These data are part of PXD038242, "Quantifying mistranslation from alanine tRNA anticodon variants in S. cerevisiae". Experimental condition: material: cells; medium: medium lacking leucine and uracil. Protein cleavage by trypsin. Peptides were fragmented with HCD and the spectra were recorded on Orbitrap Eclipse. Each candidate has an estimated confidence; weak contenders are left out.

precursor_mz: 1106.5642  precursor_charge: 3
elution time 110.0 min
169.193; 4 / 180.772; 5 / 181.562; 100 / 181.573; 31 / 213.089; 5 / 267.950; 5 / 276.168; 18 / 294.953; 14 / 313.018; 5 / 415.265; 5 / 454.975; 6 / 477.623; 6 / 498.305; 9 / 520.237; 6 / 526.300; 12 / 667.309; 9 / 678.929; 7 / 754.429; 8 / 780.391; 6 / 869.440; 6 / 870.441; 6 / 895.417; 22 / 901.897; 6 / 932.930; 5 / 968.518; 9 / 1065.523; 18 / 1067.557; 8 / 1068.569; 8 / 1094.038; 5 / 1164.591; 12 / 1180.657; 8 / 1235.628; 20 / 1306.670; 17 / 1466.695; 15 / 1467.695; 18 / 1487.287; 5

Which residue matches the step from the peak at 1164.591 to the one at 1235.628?
The step is 71.037; alanine (A) has residue mass 71.037 and matches it.

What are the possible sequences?
VAQQVVDEVVLVNTDEIC[+57.0215]AAVK[+42.0106]DIFEDTR
Reliability: 99%

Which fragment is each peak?
y2 +TR at 276.17, y4 +ED at 520.24, y5 +F at 667.31, y6 +I at 780.39, y7 +D at 895.42, y8 +K[+42.0106] at 1065.52, y9 +V at 1164.59, y10 +A at 1235.63, y11 +A at 1306.67, y12 +C[+57.0215] at 1466.70, b5 at 526.30, b8 +VDE at 869.44, b11 +VVL at 1180.66, a5 at 498.31, b8 iso1 at 870.44, y12 iso1 at 1467.70

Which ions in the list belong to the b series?
b5, b8 and b11.

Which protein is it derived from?
Threonine dehydratase, mitochondrial (ILV1, P00927), residues 304 to 332.